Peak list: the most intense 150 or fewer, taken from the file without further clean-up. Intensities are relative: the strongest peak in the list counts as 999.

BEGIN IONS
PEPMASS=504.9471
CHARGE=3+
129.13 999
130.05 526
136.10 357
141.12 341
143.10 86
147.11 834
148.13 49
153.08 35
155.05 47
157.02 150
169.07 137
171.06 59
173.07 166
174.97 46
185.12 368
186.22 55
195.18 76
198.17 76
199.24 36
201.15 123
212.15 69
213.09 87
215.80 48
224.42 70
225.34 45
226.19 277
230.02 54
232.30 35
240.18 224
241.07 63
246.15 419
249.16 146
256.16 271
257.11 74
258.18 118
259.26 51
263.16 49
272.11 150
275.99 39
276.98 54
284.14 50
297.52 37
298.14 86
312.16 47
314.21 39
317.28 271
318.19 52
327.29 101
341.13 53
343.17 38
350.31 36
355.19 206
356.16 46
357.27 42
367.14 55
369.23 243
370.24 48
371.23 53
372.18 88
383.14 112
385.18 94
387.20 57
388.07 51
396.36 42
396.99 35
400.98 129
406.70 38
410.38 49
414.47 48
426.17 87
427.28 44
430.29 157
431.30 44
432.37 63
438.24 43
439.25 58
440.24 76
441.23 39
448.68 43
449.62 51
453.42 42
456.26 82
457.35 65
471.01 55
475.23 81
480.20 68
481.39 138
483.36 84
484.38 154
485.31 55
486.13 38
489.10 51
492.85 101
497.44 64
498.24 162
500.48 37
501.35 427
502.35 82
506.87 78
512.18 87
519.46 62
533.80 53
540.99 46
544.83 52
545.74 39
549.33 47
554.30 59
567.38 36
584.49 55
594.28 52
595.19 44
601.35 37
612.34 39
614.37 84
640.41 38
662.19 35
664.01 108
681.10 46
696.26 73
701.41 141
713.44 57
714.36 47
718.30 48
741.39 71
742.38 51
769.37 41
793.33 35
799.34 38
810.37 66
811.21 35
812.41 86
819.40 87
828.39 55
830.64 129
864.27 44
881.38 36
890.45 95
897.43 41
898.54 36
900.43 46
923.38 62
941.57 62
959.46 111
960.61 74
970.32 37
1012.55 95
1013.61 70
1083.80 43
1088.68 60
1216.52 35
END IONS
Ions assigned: 147.11 y1 +K, 246.15 y2 +V, 317.28 y3 +A, 430.29 y4 +L, 501.35 y5 +A, 614.37 y6 +L, 701.41 y7 +S, 830.64 y8 +E, 959.46 y9 +E, 481.39 y13 3+, 169.07 b2 +AP, 426.17 b4 +QE, 554.30 b5 +K, 812.41 b7 +EE, 1012.55 b9 +SL, 129.13 y1-H2O, 483.36 y5-H2O, 484.38 y5-NH3, 664.01 y12-H2O 2+, 141.12 a2, 431.30 y4 M+1, 485.31 y5-NH3 M+1, 502.35 y5 M+1, 960.61 y9 M+1, 1013.61 b9 M+1
Peptide: APQEKEESLALAVK
ID confidence: almost certain
Theoretical neutral mass: 1511.8195 Da; Precursor error: -0.0 ppm; Bond coverage: 12 of 13

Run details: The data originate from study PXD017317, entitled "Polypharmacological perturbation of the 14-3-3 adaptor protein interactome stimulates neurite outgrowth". Sample species: Rattus norvegicus. The proteins were cleaved with trypsin. These spectra were measured on Orbitrap Fusion. The fragment scans are low resolution (about ±0.5 m/z).